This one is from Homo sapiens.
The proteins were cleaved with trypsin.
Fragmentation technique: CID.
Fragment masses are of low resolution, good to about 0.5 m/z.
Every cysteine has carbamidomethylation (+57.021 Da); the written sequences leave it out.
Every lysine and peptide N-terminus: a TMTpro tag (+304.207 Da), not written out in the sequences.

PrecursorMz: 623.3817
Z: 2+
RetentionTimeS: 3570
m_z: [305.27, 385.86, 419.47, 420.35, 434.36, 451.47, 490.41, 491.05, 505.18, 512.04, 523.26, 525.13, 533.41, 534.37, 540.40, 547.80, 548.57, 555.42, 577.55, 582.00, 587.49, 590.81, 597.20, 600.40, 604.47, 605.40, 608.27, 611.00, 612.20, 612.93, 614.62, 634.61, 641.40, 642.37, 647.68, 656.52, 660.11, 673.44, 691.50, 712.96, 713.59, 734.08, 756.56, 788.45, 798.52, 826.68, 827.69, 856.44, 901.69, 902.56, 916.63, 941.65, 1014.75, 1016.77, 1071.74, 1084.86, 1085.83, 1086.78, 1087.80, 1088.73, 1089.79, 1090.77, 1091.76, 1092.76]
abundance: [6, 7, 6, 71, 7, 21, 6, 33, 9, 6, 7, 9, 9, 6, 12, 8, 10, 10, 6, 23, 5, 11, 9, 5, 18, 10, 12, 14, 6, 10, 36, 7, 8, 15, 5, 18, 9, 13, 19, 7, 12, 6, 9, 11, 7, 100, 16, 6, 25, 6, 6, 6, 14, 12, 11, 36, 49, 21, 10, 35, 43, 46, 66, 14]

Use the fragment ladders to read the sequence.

The precursor at m/z 623.3817, charge 2+, has a neutral mass of 1244.749 Da.

y ions in order from the C-terminus, measured from water plus a proton (19.018):
y? 555.42: +536.40 = residues left unassigned
y? 642.37: +86.95 = S
y? 713.59: +71.22 = A
y? 826.68: +113.09 = L/I
Taking the last y ion from MH+ leaves 419.08 = D with the terminal +304.21

b-ion ladder, read starting at the N-terminus, from a single proton (1.007):
b1 420.35: +419.34 = D with the terminal +304.21
b2 533.41: +113.06 = L/I
b3 604.47: +71.06 = A
b4 691.50: +87.03 = S
b5 788.45: +96.95 = P
b6 901.69: +113.24 = L/I
b7 1014.75: +113.06 = L/I
b8 1071.74: +56.99 = G
Gap between the last b ion and the whole peptide (MH+, less water): 156.01 = R

This spectrum was matched to DLASPLIGR, which has a computed mass of 1244.741 Da. The steps do not tell L from I, so the letters chosen there are not shown by the ladders.

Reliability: 99%
Marked peaks:
- y_8, 826.68
- b_1, 420.35
- precursor-18(2+), 614.62
- b_6, 901.69
- b_4, 691.50
- b_3, 604.47
- y_8 iso1, 827.69
- y_6, 642.37
- b_7, 1014.75
- b_4-18, 673.44
- y_7, 713.59
- b_5, 788.45
- b_8, 1071.74
- y_5, 555.42
- b_2, 533.41
- b_6 iso1, 902.56
- b_3-17, 587.49